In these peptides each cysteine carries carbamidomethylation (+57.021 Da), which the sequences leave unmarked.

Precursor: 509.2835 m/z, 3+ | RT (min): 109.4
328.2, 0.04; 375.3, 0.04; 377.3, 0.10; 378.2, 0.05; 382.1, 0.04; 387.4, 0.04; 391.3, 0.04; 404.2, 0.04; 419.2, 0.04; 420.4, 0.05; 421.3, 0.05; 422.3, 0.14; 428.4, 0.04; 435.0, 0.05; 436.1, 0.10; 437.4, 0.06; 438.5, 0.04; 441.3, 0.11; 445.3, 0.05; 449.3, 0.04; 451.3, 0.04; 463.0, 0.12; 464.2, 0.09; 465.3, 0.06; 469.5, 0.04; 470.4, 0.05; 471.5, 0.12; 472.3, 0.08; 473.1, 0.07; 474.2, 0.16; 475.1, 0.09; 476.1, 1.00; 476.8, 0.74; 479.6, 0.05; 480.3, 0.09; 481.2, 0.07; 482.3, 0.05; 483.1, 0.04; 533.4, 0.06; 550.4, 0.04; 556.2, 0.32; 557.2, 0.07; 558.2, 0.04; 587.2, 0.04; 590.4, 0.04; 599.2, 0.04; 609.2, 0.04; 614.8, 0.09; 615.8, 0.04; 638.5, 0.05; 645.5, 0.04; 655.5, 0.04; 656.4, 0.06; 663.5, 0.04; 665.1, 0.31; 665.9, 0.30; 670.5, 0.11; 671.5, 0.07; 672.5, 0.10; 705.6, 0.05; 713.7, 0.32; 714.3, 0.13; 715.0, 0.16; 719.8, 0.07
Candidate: VPTYK[Label:2H(4)]DYVDLFR[Label:13C(6)]
Conf.: 99%
Theoretical neutral mass: 1524.8222 Da
Share of listed intensity explained: 15%
Backbone bonds with an ion: 5 of 11
From protein: DNA-dependent protein kinase catalytic subunit (PRKDC, P78527)
Protein positions: 521-532
Taxon: Homo sapiens
Fragment annotation:
328.2, 0.04 ?; 375.3, 0.04 ?; 377.3, 0.10 ?; 378.2, 0.05 ?; 382.1, 0.04 ?; 387.4, 0.04 ?; 391.3, 0.04 ?; 404.2, 0.04 ?; 419.2, 0.04 ?; 420.4, 0.05 ?; 421.3, 0.05 ?; 422.3, 0.14 ?; 428.4, 0.04 ?; 435.0, 0.05 ?; 436.1, 0.10 b7²⁺; 437.4, 0.06 ?; 438.5, 0.04 ?; 441.3, 0.11 y3; 445.3, 0.05 ?; 449.3, 0.04 ?; 451.3, 0.04 ?; 463.0, 0.12 ?; 464.2, 0.09 ?; 465.3, 0.06 ?; 469.5, 0.04 ?; 470.4, 0.05 ?; 471.5, 0.12 ?; 472.3, 0.08 ?; 473.1, 0.07 ?; 474.2, 0.16 ?; 475.1, 0.09 ?; 476.1, 1.00 ?; 476.8, 0.74 ?; 479.6, 0.05 ?; 480.3, 0.09 ?; 481.2, 0.07 ?; 482.3, 0.05 ?; 483.1, 0.04 ?; 533.4, 0.06 ?; 550.4, 0.04 ?; 556.2, 0.32 y4; 557.2, 0.07 y4 M+1; 558.2, 0.04 ?; 587.2, 0.04 ?; 590.4, 0.04 ?; 599.2, 0.04 ?; 609.2, 0.04 ?; 614.8, 0.09 y9²⁺; 615.8, 0.04 ?; 638.5, 0.05 ?; 645.5, 0.04 ?; 655.5, 0.04 ?; 656.4, 0.06 ?; 663.5, 0.04 ?; 665.1, 0.31 ?; 665.9, 0.30 ?; 670.5, 0.11 ?; 671.5, 0.07 ?; 672.5, 0.10 ?; 705.6, 0.05 ?; 713.7, 0.32 y11²⁺; 714.3, 0.13 ?; 715.0, 0.16 ?; 719.8, 0.07 ?

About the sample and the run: Source organism: Homo sapiens. Conditions of this sample: strain: RPE-1; material: cell lysate; extract: GFP nanotrap immunoprecipitation; silac channels: GFP (light), GFP-SNX3 (medium), GFP-SNX12 (heavy). The peptides result from digestion with trypsin. Instrument used: LTQ Orbitrap Velos. Fragmentation used: CID. Expect fragment mass errors of up to 0.5 m/z.